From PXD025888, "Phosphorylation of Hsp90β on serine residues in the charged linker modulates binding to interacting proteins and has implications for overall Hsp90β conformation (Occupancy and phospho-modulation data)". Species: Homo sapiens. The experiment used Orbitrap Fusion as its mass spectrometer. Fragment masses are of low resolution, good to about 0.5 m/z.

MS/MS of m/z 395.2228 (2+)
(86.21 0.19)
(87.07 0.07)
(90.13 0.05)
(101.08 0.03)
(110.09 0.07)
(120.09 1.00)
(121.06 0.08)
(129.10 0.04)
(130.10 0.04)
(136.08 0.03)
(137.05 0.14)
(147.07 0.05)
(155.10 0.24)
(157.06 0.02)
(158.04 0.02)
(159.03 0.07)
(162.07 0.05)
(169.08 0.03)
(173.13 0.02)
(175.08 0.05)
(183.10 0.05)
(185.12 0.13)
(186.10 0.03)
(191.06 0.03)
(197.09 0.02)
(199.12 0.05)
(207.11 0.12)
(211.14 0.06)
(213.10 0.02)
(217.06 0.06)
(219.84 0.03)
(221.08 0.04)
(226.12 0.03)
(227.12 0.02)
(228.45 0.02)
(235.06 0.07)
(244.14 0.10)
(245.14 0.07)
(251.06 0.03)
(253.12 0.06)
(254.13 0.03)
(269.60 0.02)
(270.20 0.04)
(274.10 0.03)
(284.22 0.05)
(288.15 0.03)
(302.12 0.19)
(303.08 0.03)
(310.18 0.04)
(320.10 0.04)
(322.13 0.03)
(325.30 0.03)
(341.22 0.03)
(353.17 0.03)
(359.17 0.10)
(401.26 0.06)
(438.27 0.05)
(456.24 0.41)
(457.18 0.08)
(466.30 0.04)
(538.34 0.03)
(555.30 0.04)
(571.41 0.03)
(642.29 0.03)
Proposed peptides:
1. FSVPGFK(+8) (99%)
Chemical formula: C33[13C]6H56N6[15N]2O9; Calculated mass: 788.4312 Da; Protein match: Neuroblast differentiation-associated protein AHNAK (AHNAK, Q09666); Order not shown by the fragments: none
Explained peaks:
y(1) 155.10
y(2) 302.12
y(3) 359.17
y(4) 456.24
y(5) 555.30
y(6) 642.29
b(2) 235.06
y(1)-18 137.05
b(2)-18 217.06
a(2) 207.11
y(4) iso1 457.18